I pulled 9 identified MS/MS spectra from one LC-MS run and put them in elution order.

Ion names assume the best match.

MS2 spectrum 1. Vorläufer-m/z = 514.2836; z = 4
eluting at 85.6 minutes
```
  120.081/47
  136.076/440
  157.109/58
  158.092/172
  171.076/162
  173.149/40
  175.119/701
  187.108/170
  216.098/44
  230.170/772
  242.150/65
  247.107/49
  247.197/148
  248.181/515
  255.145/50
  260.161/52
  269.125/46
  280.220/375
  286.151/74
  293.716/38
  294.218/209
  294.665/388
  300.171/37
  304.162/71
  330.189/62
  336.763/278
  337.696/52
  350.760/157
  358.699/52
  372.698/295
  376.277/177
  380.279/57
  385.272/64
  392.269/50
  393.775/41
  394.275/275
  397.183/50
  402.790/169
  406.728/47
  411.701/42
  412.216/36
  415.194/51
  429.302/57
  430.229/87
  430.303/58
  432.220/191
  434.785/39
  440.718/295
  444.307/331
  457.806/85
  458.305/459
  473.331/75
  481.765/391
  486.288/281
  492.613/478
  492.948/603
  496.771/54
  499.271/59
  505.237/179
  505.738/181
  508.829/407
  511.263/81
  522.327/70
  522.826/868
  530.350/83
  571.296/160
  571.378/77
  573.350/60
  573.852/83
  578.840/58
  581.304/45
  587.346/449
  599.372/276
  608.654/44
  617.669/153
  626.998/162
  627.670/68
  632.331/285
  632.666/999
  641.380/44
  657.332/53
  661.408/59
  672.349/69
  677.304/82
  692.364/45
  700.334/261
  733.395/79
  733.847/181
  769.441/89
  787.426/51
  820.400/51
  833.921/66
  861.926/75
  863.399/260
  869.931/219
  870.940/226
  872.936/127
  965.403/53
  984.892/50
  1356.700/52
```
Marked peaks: {"y1 +R": 175.119, "y2 +E": 304.162, "y3 +Q": 432.220, "y4++ +R": 294.665, "y6++ +YE": 440.718, "y7++ +E": 505.237, "y10++ +SQE": 677.304, "y11++ +L": 733.847, "b1++ +(tmt)-K(tmt)": 294.218, "b2++ +L": 350.760, "b3++ +S": 394.275, "b4++ +Q": 458.305, "b5++ +E": 522.826, "b6++ +E": 587.346, "b8++ +YE": 733.395, "b11+++ +RQE": 626.998, "y1-H2O": 157.109, "y1-NH3": 158.092, "y2-H2O": 286.151, "y3-NH3": 415.194, "y4-NH3": 571.296, "y5-NH3": 700.334, "y6-NH3": 863.399, "b3-H2O++": 385.272, "b6-NH3++": 578.840, "imm(Y)": 136.076, "intact tag": 230.170, "y7++ isotope": 505.738}
Possible identities:
1. (tmt)-K(tmt)LSQEEYERQER selected as M+1 | 99%

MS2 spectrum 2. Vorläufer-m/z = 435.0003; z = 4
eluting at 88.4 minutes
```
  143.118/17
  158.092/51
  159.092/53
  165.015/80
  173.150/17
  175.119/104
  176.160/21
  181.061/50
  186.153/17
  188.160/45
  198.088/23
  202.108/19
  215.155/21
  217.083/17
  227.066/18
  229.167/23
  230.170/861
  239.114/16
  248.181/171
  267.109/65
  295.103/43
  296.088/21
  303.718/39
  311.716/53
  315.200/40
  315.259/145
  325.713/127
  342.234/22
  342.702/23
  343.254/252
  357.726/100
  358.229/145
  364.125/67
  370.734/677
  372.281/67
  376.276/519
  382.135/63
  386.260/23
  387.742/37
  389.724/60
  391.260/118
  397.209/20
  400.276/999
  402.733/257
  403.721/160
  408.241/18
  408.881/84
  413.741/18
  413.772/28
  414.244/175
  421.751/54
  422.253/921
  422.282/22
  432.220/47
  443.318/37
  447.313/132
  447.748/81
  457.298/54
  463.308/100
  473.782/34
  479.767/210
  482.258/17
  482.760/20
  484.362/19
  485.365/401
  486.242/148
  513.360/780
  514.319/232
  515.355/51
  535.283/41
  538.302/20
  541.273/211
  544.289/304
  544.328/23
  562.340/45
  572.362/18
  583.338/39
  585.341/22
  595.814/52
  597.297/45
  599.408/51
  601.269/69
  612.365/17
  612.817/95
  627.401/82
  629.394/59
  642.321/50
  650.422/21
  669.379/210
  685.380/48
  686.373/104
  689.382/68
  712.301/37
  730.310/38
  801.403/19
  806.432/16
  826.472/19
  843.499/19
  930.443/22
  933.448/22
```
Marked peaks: {"y1 +K(tmt)": 376.276, "y4++ +QNR": 387.742, "y5 +S(-h2o)": 843.499, "y5++": 422.253, "y6++ +D": 479.767, "y7++ +E": 544.289, "y8++ +H": 612.817, "y8+++": 408.881, "b1 +(tmt)-L": 343.254, "b2 +G": 400.276, "b3 +I": 513.360, "b4 +H": 650.422, "b4++": 325.713, "b6++ +ED": 447.748, "b7++ +S(-h2o)": 482.258, "y2-NH3": 515.355, "y3-NH3": 629.394, "y3-NH3++": 315.200, "y5-NH3": 826.472, "y5-NH3++": 413.741, "y7-H2O++": 535.283, "a1": 315.259, "a2": 372.281, "a3": 485.365, "int. S(-h2o)Q": 198.088, "int. HE-CO": 239.114, "int. HE": 267.109, "int. HED-H2O": 364.125, "int. HED": 382.135, "intact tag": 230.170, "b7++ isotope": 482.760}
Possible identities:
1. (tmt)-LGIHEDS(-h2o)QNRK(tmt) | 90%

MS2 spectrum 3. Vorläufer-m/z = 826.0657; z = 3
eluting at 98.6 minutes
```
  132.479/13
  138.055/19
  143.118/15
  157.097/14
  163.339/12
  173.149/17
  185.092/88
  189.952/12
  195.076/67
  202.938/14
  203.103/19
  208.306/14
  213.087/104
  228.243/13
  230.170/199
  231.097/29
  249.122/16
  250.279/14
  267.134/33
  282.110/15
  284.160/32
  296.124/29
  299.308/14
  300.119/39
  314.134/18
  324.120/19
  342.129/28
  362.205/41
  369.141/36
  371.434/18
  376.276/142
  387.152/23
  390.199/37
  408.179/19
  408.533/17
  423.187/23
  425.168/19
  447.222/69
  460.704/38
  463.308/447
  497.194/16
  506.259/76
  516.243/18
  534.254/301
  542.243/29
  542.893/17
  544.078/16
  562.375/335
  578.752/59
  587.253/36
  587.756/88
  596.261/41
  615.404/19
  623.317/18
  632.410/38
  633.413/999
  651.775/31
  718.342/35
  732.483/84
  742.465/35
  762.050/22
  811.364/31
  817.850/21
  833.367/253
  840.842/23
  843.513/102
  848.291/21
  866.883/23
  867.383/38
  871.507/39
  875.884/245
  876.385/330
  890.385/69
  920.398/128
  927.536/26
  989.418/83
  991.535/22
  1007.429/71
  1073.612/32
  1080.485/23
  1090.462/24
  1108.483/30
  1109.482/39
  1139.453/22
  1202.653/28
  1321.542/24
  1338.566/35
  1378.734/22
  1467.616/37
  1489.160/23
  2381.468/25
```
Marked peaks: {"y1 +K(tmt)": 376.276, "y2 +S": 463.308, "y3 +V": 562.375, "y4 +A": 633.413, "y5 +V": 732.483, "b1 +(tmt)-C(cam)": 390.199, "b2 +G": 447.222, "b3 +S": 534.254, "b5 +PS": 718.342, "b6 +D": 833.367, "b7 +S": 920.398, "b8 +S": 1007.429, "b9 +T": 1108.483, "b11 +TE": 1338.566, "b12 +E": 1467.616, "y4-H2O": 615.404, "y6-H2O": 843.513, "y7-NH3": 991.535, "y9-CH4SO": 1202.653, "b3-H2O": 516.243, "b8-H2O": 989.418, "b9-H2O": 1090.462, "a1": 362.205, "a3": 506.259, "a9": 1080.485, "int. SP-CO": 157.097, "int. SP": 185.092, "int. TT": 203.103, "int. TE-H2O": 213.087, "int. TE": 231.097, "int. PSD-H2O": 282.110, "int. PSD": 300.119, "int. SPSD": 387.152, "intact tag": 230.170, "b9 isotope": 1109.482}
Possible identities:
1. (tmt)-C(cam)GSPSDSSTTEEM(ox)EVAVSK(tmt) selected as M+1 | 90%

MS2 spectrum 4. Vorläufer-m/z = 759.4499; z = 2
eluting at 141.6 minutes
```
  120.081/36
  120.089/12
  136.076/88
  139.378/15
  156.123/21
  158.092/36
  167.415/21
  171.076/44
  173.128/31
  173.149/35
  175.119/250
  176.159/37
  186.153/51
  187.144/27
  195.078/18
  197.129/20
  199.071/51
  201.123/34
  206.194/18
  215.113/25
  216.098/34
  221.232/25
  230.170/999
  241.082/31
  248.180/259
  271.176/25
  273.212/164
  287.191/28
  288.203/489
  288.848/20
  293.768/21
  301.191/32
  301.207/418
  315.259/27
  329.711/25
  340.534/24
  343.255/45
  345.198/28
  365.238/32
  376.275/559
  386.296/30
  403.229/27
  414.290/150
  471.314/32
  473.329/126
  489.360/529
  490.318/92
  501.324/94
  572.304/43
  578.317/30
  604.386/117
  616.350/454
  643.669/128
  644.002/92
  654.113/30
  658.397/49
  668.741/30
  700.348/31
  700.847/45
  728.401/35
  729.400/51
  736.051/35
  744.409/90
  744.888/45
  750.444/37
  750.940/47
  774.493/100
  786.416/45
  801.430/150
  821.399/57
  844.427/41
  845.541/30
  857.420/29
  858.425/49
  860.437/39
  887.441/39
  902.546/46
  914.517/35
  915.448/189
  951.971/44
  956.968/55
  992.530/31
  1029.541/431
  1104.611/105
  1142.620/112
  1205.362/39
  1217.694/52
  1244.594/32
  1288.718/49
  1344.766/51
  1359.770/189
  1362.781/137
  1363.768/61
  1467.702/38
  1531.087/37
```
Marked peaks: {"y1 +K(tmt)": 376.275, "y2 +I": 489.360, "y3 +D": 604.386, "y5 +GL": 774.493, "y6 +Q": 902.546, "y8 +SD": 1104.611, "y9 +L": 1217.694, "b1 +(tmt)-A": 301.207, "b2 +L": 414.290, "b3 +S": 501.324, "b4 +D": 616.350, "b5 +Q": 744.409, "b6 +G": 801.430, "b7 +L": 914.517, "b8 +D": 1029.541, "b9 +I": 1142.620, "a1": 273.212, "a2": 386.296, "a3": 473.329, "precursor-H2O++": 750.444, "precursor-NH3++": 750.940, "int. LS-CO": 173.128, "int. LS": 201.123, "intact tag": 230.170}
Possible identities:
1. (tmt)-ALSDQGLDIK(tmt) | 99%

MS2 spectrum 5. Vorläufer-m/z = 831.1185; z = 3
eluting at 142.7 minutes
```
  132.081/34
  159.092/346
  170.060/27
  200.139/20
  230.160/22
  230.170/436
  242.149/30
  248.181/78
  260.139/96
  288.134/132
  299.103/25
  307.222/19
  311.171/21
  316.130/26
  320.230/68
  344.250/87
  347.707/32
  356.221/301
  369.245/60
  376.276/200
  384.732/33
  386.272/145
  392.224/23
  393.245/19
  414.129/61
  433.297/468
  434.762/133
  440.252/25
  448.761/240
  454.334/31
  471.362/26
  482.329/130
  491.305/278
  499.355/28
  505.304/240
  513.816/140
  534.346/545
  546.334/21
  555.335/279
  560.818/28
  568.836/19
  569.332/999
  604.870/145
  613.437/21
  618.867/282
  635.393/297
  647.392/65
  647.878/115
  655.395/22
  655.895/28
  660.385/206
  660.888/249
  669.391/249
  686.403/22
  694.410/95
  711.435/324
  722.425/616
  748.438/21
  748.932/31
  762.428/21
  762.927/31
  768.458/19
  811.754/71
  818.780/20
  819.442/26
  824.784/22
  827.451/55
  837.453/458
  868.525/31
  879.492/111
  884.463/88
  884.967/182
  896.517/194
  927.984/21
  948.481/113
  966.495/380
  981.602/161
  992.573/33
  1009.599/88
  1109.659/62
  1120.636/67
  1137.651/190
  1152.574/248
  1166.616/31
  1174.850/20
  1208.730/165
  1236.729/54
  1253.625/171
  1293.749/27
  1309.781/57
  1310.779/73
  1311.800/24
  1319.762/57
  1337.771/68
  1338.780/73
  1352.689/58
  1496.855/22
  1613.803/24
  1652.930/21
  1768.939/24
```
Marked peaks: {"y1 +K(tmt)": 376.276, "y2 +G": 433.297, "y3 +T": 534.346, "y4 +T": 635.393, "y5 +S": 722.425, "y6 +D": 837.453, "y7 +E": 966.495, "y8 +W": 1152.574, "y9 +T": 1253.625, "y10 +V": 1352.689, "b1 +(tmt)-R": 386.272, "b2 +L": 499.355, "b4 +PD": 711.435, "b4++": 356.221, "b5 +G": 768.458, "b5++": 384.732, "b6 +Q": 896.517, "b6++": 448.761, "b7 +L": 1009.599, "b7++": 505.304, "b8 +Q": 1137.651, "b8++": 569.332, "b9 +V": 1236.729, "b9++": 618.867, "b10 +T": 1337.771, "b10++": 669.391, "b11++ +W": 762.428, "b13++ +ED": 884.463, "b14++ +S": 927.984, "y6-H2O": 819.442, "y7-H2O": 948.481, "b2-NH3": 482.329, "b4-NH3": 694.410, "b4-NH3++": 347.707, "b6-NH3": 879.492, "b6-NH3++": 440.252, "b7-NH3": 992.573, "b8-NH3": 1120.636, "b8-NH3++": 560.818, "b10-H2O": 1319.762, "b10-H2O++": 660.385, "a2": 471.362, "a6": 868.525, "a7": 981.602, "a8": 1109.659, "a9": 1208.730, "a10": 1309.781, "precursor-NH3+++": 824.784, "int. QL": 242.149, "int. TW-CO": 260.139, "int. TW": 288.134, "int. WE": 316.130, "imm(W)": 159.092, "intact tag": 230.170, "b10-H2O++ isotope": 660.888, "b11++ isotope": 762.927, "b13++ isotope": 884.967, "a10 isotope": 1310.779, "b10 isotope": 1338.780}
Possible identities:
1. (tmt)-RLPDGQLQVTWEDSTTGK(tmt) selected as M+2 | 99%

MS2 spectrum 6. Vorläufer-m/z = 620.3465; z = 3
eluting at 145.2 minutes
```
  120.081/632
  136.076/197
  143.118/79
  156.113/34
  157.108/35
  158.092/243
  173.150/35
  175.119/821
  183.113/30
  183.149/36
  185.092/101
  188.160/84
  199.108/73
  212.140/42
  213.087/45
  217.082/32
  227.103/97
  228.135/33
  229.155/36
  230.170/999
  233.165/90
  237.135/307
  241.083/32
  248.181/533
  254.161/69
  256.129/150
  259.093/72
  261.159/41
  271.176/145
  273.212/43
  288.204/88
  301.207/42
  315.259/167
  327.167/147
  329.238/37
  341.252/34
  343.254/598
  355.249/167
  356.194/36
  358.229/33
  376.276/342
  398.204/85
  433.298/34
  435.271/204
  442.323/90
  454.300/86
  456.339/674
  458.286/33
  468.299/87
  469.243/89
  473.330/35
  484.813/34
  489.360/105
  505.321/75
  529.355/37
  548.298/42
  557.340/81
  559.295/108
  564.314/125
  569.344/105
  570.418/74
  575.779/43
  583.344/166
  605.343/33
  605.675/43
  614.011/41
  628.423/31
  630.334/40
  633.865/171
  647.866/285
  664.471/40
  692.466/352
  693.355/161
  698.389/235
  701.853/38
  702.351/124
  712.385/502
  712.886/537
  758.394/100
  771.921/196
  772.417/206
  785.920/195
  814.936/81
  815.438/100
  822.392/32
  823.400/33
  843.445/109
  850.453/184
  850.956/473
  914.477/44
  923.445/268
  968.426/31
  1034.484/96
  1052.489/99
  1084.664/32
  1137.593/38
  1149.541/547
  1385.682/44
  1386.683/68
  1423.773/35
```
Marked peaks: {"y1 +R": 175.119, "y2 +L": 288.204, "y3 +F": 435.271, "y4 +E": 564.314, "y5 +E": 693.355, "y6 +E": 822.392, "y7 +T": 923.445, "y8 +E": 1052.489, "y9 +P": 1149.541, "y11++ +PR": 701.853, "y12++ +L": 758.394, "b1 +(tmt)-L": 343.254, "b2 +L": 456.339, "b4++ +PR": 355.249, "b6++ +PE": 468.299, "b8++ +TE": 583.344, "b9++ +E": 647.866, "b10 +E": 1423.773, "b10++": 712.385, "b11++ +F": 785.920, "y1-H2O": 157.108, "y1-NH3": 158.092, "y2-NH3": 271.176, "y8-H2O": 1034.484, "y11-NH3": 1385.682, "b4-NH3": 692.466, "a1": 315.259, "precursor-H2O+++": 614.011, "int. PE-CO": 199.108, "int. PE": 227.103, "int. FL-CO": 233.165, "int. EE-H2O": 241.083, "int. PR": 254.161, "int. EE": 259.093, "int. FL": 261.159, "imm(F)": 120.081, "intact tag": 230.170, "y11++ isotope": 702.351, "b10++ isotope": 712.886, "y6 isotope": 823.400, "y11-NH3 isotope": 1386.683}
Possible identities:
1. (tmt)-LLPRPETEEEFLR selected as M+1 | 99%

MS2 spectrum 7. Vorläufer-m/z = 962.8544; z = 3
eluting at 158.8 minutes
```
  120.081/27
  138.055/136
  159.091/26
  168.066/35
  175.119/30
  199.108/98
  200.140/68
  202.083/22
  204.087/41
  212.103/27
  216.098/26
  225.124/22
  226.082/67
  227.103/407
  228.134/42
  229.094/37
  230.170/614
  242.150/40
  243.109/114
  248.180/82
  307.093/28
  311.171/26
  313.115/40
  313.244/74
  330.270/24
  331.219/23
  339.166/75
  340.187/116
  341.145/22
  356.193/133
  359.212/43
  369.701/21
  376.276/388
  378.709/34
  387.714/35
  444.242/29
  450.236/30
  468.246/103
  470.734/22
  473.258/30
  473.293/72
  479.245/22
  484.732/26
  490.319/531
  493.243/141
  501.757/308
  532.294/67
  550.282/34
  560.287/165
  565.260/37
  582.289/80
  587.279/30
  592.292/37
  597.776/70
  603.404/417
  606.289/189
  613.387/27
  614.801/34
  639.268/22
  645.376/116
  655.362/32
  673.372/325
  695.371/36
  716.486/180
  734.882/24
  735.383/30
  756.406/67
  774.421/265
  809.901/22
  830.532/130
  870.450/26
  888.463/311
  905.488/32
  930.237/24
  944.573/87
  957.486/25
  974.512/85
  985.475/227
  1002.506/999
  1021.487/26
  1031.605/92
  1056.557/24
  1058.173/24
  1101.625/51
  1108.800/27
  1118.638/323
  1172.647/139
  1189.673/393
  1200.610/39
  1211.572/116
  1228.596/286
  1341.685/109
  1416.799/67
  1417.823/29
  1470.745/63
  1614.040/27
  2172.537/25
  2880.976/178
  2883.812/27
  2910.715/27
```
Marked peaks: {"y1 +K(tmt)": 376.276, "y2 +N": 490.319, "y3 +L": 603.404, "y4 +L": 716.486, "y5 +N": 830.532, "y6 +N": 944.573, "y7 +S": 1031.605, "y8 +S": 1118.638, "y9 +A": 1189.673, "y11 +NI": 1416.799, "y17++": 1056.557, "b1 +(tmt)-E": 359.212, "b2 +N": 473.258, "b3 +S": 560.287, "b4 +L": 673.372, "b5 +T": 774.421, "b6 +N": 888.463, "b7 +N": 1002.506, "b9 +PE": 1228.596, "b10 +L": 1341.685, "y2-NH3": 473.293, "y9-NH3": 1172.647, "b4-H2O": 655.362, "b5-H2O": 756.406, "b6-H2O": 870.450, "b7-NH3": 985.475, "b9-NH3": 1211.572, "a1": 331.219, "a3": 532.294, "a4": 645.376, "a7": 974.512, "a9": 1200.610, "int. PE-CO": 199.108, "int. NI-CO": 200.140, "int. NS": 202.083, "int. NP": 212.103, "int. TN": 216.098, "int. PE": 227.103, "int. NI": 228.134, "int. NN": 229.094, "int. LQ": 242.150, "int. QN": 243.109, "int. PEL": 340.187, "int. NPE": 341.145, "int. LQN": 356.193, "int. PELQ": 468.246, "int. PELQN": 582.289, "int. PELQNI": 695.371, "intact tag": 230.170}
Possible identities:
1. (tmt)-ENSLTNNPELQNIASSNNLLNK(tmt) selected as M+1 | 98%

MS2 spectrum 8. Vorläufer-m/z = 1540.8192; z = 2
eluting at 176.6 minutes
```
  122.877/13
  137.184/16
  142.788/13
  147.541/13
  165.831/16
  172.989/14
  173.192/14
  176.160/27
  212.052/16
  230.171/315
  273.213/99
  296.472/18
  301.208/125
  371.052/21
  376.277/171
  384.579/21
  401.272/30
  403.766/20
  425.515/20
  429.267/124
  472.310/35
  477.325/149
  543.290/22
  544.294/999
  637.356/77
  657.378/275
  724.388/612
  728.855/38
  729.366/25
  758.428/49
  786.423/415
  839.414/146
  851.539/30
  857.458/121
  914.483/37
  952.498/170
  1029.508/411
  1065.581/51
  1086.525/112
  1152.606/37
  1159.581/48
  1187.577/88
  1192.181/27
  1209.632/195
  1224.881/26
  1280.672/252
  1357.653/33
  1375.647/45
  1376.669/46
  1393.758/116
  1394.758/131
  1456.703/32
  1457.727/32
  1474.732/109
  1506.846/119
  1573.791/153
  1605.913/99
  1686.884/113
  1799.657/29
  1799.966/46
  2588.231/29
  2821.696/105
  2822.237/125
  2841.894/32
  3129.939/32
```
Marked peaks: {"y1 +K(tmt)": 376.277, "y2 +T": 477.325, "y3 +C(cam)": 637.356, "y4 +S": 724.388, "y5 +D": 839.414, "y6 +L": 952.498, "y7 +L": 1065.581, "y8 +S": 1152.606, "y9 +G": 1209.632, "y10 +A": 1280.672, "y11 +I": 1393.758, "y12 +I": 1506.846, "y13 +V": 1605.913, "b1 +(tmt)-A": 301.208, "b2 +Q": 429.267, "b3 +D": 544.294, "b4 +I": 657.378, "b5 +E": 786.423, "b6 +A": 857.458, "b7 +G": 914.483, "b8 +D": 1029.508, "b9 +G": 1086.525, "b10 +T": 1187.577, "b12 +TS": 1375.647, "b13 +V": 1474.732, "b14 +V": 1573.791, "b15 +I": 1686.884, "b16 +I": 1799.966, "b12-H2O": 1357.653, "b13-H2O": 1456.703, "a1": 273.213, "a2": 401.272, "a5": 758.428, "a10": 1159.581, "intact tag": 230.171, "y11 isotope": 1394.758}
Possible identities:
1. (tmt)-AQDIEAGDGTTSVVIIAGSLLDSC(cam)TK(tmt) selected as M+1 | 99%

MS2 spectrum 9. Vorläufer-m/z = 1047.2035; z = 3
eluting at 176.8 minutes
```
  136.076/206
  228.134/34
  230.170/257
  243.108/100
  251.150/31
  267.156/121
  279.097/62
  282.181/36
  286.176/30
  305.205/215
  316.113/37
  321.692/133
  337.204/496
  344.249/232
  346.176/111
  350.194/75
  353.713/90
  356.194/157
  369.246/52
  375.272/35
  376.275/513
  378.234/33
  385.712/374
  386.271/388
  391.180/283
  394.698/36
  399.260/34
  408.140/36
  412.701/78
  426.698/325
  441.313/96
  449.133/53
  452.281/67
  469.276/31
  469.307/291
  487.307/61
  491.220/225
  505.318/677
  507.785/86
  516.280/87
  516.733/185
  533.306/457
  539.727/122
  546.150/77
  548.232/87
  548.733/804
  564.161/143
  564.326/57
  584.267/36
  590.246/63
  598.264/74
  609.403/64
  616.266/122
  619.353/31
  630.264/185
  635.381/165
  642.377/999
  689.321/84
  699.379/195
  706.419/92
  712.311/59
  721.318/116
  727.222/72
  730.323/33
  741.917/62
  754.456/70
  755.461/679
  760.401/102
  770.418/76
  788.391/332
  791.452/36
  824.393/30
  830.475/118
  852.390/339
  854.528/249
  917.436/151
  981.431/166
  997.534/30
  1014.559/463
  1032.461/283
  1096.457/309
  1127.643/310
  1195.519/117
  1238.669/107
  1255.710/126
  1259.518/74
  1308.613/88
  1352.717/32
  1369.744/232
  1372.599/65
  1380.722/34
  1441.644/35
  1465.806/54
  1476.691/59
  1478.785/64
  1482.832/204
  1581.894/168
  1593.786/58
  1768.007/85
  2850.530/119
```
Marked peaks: {"y1 +K(tmt)": 376.275, "y2 +E": 505.318, "y3 +H": 642.377, "y3++": 321.692, "y4 +L": 755.461, "y4++": 378.234, "y5 +V": 854.528, "y6 +C(cam)": 1014.559, "y6++": 507.785, "y7 +L": 1127.643, "y7++": 564.326, "y8 +Q": 1255.710, "y9 +N": 1369.744, "y10 +L": 1482.832, "y10++": 741.917, "y11 +V": 1581.894, "y11++": 791.452, "y13 +SV": 1768.007, "b1 +(tmt)-R": 386.271, "b2 +M(ox)": 533.306, "b2++": 267.156, "b4++ +PC(triox)": 391.180, "b5 +A": 852.390, "b5++": 426.698, "b6 +E": 981.431, "b6++": 491.220, "b7 +D": 1096.457, "b7++": 548.733, "b8 +Y": 1259.518, "b8++": 630.264, "b9 +L": 1372.599, "b10++ +S": 730.323, "y2-H2O": 487.307, "y6-NH3": 997.534, "y8-NH3": 1238.669, "y8-H2O++": 619.353, "y9-NH3": 1352.717, "y10-NH3": 1465.806, "b2-CH4SO": 469.307, "b2-NH3": 516.280, "b5-CH4SO": 788.391, "b6-CH4SO": 917.436, "b7-CH4SO": 1032.461, "b7-H2O++": 539.727, "b8-CH4SO": 1195.519, "b9-CH4SO": 1308.613, "b10-H2O++": 721.318, "b12-CH4SO": 1593.786, "a5": 824.393, "int. LN": 228.134, "int. NQ": 243.108, "int. LH": 251.150, "int. DY": 279.097, "int. SVV": 286.176, "int. AED": 316.113, "int. LNQ": 356.194, "int. LSVV": 399.260, "int. EDY": 408.140, "int. PC(triox)AE": 449.133, "int. LNQL": 469.276, "int. PC(triox)AED": 564.161, "int. PC(triox)AEDY": 727.222, "imm(Y)": 136.076, "intact tag": 230.170}
Possible identities:
1. (tmt)-RM(ox)PC(triox)AEDYLSVVLNQLC(cam)VLHEK(tmt) | 85%
2. other | 15%

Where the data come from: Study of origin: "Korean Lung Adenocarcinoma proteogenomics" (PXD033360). In terms of species, the sample is from Homo sapiens. Conditions of this sample: material: lung tissue; clinical group: never-smoker lung adenocarcinoma without EGFR or ALK alteration; extract: tryptic peptides, high-pH reversed-phase fraction, global proteome; fraction: 16. The digesting enzyme was trypsin. Data were collected with HCD fragmentation on Q Exactive.